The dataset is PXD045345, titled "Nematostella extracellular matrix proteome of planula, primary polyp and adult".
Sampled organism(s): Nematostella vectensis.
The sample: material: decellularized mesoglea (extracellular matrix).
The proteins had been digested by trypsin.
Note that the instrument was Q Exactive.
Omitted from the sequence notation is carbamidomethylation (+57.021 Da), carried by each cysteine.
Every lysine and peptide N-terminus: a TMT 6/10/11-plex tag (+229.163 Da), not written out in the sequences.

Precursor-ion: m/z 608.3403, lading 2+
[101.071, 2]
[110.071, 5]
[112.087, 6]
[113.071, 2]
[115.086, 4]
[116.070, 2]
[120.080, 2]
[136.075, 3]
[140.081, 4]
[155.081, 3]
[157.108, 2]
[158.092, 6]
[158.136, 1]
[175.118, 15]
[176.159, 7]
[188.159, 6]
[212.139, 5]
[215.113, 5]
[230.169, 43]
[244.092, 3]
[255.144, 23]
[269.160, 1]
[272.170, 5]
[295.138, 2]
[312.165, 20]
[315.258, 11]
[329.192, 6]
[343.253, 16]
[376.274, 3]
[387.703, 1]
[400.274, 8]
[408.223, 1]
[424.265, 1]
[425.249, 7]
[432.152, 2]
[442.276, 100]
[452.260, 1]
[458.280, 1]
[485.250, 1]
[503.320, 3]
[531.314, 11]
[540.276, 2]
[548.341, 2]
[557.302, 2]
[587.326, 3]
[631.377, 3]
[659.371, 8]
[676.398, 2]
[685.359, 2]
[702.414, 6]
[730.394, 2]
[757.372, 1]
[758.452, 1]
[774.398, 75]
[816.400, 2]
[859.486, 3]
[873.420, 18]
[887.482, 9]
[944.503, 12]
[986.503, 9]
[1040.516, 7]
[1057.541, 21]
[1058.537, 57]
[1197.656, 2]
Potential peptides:
- LGMQDLGPR (prob. 99%)
Calculated mass: 1214.6644 Da | Intensity explained: 72% | Backbone bonds with an ion: 8 of 8 | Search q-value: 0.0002 | Protein's organism: Nematostella vectensis
Fragment ions:
101.071,immonium Q
112.087,immonium R-NH3
155.081,internal-GP
157.108,y1-H2O
158.092,y1-NH3
175.118,y1
230.169,cleaved tag
244.092,internal-QD
255.144,y2-NH3
272.170,y2
312.165,y3-NH3
315.258,a1
329.192,y3
343.253,b1
400.274,b2
424.265,y4-H2O
425.249,y4-NH3
432.152,internal-GMQD
442.276,y4
503.320,a3
531.314,b3
540.276,y5-NH3
557.302,y5
631.377,a4
659.371,b4
685.359,y6
757.372,b5-NH3
774.398,b5
816.400,y7
859.486,a6
873.420,y8
887.482,b6
944.503,b7